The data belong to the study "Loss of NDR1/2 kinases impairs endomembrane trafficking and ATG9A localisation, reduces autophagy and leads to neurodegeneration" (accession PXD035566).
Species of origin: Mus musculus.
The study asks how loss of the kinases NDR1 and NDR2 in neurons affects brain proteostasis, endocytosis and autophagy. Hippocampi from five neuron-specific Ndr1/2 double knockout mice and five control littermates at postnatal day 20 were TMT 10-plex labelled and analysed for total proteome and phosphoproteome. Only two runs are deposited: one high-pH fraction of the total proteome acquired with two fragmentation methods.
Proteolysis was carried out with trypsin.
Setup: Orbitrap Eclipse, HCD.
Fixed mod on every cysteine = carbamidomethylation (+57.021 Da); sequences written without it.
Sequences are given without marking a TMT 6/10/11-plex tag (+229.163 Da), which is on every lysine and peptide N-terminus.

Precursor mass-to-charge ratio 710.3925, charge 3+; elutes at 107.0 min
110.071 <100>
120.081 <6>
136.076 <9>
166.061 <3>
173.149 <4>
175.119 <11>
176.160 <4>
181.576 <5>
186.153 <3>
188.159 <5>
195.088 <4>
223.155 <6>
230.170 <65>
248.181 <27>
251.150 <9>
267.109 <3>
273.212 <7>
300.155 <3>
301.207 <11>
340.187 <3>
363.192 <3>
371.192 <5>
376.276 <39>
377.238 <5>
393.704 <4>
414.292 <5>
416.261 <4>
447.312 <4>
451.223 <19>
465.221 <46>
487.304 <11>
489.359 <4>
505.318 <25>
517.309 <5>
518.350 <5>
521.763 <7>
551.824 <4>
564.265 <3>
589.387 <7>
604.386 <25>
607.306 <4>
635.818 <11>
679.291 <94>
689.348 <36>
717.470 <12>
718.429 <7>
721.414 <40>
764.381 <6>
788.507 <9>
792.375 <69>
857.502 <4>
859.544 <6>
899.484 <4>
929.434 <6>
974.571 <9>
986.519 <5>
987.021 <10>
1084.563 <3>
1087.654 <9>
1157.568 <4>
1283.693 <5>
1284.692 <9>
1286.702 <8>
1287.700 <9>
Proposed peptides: {"SSCDLHILDAAIVEK": "99%"}
Formula: C87[13C]8H159N21[15N]2O29S | Calculated mass: 2128.1604 Da | Error: -2.2 ppm | Share of listed intensity explained: 64% | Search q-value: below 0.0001 | Species: Mus musculus | Residues the ladder does not order: S1-C3
Fragment matches: 110.071 -> immonium H, 223.155 -> int. LH-CO, 230.170 -> tag ion, 251.150 -> int. LH, 300.155 -> int. LDA, 371.192 -> int. LDAA, 376.276 -> y1, 465.221 -> b6++, 487.304 -> y2-H2O, 505.318 -> y2, 521.763 -> b7++, 564.265 -> b3, 604.386 -> y3, 635.818 -> b9++, 679.291 -> b4, 717.470 -> y4, 764.381 -> a5, 788.507 -> y5, 792.375 -> b5, 859.544 -> y6, 929.434 -> b6, 974.571 -> y7, 1087.654 -> y8
Another precursor seems to contribute: ALCDPLEEVREAAAK, 3+, precursor 710.73. Ions: 414.292 -> b2, 447.312 -> y2, 518.350 -> y3, 589.387 -> y4, 689.348 -> b4, 718.429 -> y5, 899.484 -> b6, 1157.568 -> b8